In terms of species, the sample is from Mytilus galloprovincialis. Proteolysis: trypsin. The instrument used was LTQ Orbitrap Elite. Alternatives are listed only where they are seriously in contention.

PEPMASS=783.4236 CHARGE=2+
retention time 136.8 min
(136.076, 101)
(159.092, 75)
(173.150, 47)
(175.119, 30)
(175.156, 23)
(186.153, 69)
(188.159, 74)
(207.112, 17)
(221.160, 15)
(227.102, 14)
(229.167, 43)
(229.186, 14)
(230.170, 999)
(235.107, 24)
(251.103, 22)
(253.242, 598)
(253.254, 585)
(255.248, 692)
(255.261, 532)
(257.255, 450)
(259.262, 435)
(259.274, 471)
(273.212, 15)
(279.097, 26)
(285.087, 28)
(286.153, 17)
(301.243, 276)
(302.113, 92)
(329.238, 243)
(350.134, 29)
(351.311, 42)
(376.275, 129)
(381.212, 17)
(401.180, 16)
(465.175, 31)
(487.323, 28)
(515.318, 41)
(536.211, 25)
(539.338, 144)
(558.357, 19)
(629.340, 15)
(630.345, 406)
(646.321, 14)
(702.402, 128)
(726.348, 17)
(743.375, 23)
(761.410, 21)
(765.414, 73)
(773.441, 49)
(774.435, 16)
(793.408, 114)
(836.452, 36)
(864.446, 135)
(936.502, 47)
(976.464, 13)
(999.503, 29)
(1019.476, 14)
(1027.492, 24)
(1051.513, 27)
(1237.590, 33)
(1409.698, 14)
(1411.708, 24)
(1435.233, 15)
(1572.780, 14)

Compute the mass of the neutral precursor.
From (m/z − 1.00728) × 2 we get 1564.833 Da.

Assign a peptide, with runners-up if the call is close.
[+229.1629]-VWDYAYYK[+229.1629]
Conf.: 0.99

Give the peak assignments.
230.17 [cleaved tag] | 630.35 [b3] | 301.24 [a1] | 329.24 [b1] | 539.34 [y2] | 864.45 [b5] | 376.28 [y1] | 702.40 [y3] | 793.41 [b4] | 136.08 [immonium Y] | 159.09 [immonium W] | 765.41 [a4] | 773.44 [y4] | 936.50 [y5] | 515.32 [b2] | 836.45 [a5] | 465.18 [internal-WDY] | 350.13 [internal-DYA] | 487.32 [a2] | 536.21 [internal-WDYA]

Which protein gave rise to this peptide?
Peptidase M3A/M3B catalytic domain-containing protein (MGAL_10B067215, A0A8B6FN77), residues 188 to 195.

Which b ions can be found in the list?
b1, b2, b3, b4 and b5.